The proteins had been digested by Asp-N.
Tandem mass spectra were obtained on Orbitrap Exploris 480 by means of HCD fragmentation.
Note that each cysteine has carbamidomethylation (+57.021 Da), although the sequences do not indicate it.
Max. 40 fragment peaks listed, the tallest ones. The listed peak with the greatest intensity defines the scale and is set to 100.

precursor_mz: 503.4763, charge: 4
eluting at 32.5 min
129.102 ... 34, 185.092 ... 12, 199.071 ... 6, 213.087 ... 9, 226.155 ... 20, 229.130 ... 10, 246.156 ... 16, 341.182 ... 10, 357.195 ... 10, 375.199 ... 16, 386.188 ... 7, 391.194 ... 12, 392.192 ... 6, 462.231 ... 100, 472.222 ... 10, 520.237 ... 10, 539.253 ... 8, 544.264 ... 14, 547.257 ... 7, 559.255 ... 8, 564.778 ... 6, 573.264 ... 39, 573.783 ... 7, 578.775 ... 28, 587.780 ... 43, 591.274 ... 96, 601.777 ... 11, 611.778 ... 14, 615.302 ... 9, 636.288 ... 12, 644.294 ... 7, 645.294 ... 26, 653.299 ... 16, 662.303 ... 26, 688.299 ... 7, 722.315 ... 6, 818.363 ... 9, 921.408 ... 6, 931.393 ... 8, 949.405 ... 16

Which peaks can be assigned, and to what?
185.092 is a2, 213.087 is b2, 226.155 is internal PK, 229.130 is y2-NH3, 246.156 is y2, 341.182 is b3, 357.195 is internal PKM, 375.199 is y3, 462.231 is y4, 472.222 is b4, 547.257 is y9 2+, 559.255 is b5, 573.264 is y5-H2O, 591.274 is y5, 601.777 is b10 2+, 611.778 is y10 2+, 636.288 is b11-H2O 2+, 645.294 is b11 2+, 653.299 is y11-H2O 2+, 662.303 is y11 2+, 688.299 is b6, 722.315 is y6

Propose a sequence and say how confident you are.
1. DPKMSETERQSMESERA - 99%

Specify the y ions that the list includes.
y2, y3, y4, y5, y6, y9, y10 and y11.

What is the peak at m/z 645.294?
m/z: 645.294 | Ion: b11 2+ | Description: the first 11 residues (DPKMSETERQS), charge 2+